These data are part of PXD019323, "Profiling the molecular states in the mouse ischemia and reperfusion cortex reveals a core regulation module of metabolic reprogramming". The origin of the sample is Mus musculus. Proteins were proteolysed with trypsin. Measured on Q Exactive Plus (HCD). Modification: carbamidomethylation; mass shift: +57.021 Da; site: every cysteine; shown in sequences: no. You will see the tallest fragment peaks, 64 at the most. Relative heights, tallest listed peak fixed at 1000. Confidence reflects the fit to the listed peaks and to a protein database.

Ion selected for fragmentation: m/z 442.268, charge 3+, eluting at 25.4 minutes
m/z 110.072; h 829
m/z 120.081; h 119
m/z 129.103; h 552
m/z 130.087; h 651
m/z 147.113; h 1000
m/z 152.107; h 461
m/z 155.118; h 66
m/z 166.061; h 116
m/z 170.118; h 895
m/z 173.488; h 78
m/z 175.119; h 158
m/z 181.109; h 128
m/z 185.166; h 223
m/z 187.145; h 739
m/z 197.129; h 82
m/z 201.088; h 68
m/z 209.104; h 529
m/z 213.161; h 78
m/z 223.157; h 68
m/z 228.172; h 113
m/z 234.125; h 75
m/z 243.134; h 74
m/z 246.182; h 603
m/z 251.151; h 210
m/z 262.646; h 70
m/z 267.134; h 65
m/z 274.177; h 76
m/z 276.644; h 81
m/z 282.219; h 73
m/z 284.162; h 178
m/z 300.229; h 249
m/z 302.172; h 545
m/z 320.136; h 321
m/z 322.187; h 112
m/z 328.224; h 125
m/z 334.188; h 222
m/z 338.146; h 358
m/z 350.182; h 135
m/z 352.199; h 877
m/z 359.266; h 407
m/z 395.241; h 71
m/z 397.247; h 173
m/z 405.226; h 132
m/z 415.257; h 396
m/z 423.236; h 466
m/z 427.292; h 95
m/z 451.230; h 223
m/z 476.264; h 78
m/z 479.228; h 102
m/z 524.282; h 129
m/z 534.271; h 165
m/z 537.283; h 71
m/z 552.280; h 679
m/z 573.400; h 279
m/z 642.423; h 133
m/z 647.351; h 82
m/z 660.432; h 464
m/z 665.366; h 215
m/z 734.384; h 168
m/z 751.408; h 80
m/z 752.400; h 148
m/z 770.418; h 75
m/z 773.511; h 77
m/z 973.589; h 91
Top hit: TIHAELSK(+86.04)LVK - fairly confident, 90%
Modified residues: hydroxyisobutyrylation on K8; Elemental formula: C60H105N15O18; Monoisotopic mass: 1323.7762 Da; Share of listed intensity explained: 83%; Bond coverage: 8 of 10; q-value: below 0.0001; Protein: Peptidyl-prolyl cis-trans isomerase FKBP8 (Fkbp8, O35465); Position in protein: 331-341; Species: Mus musculus
Ions assigned: imm(H) 110.072; y1-H2O 129.103; y1-NH3 130.087; y1 147.113; internal HA-CO 181.109; internal LV-CO 185.166; a2 187.145; b2-H2O 197.129; internal AE 201.088; internal HA 209.104; internal LV 213.161; internal IH-CO 223.157; y2-H2O 228.172; internal EL 243.134; y2 246.182; internal IH 251.151; internal SK(+86.04)-CO 274.177; b5^2+ 276.644; internal SK(+86.04)-H2O 284.162; internal K(+86.04)L-CO 300.229; internal SK(+86.04) 302.172; internal HAE-H2O 320.136; internal IHA 322.187; internal K(+86.04)L 328.224; b3-H2O 334.188; internal HAE 338.146; b3 352.199; y3 359.266; a4 395.241; internal LSK(+86.04)-H2O 397.247; b4-H2O 405.226; internal LSK(+86.04) 415.257; b4 423.236; internal K(+86.04)LV 427.292; internal IHAE 451.230; a5 524.282; b5-H2O 534.271; b5 552.280; y4 573.400; y5-H2O 642.423; b6-H2O 647.351; y5 660.432; b6 665.366; b7-H2O 734.384; b7 752.400; y6 773.511; y8 973.589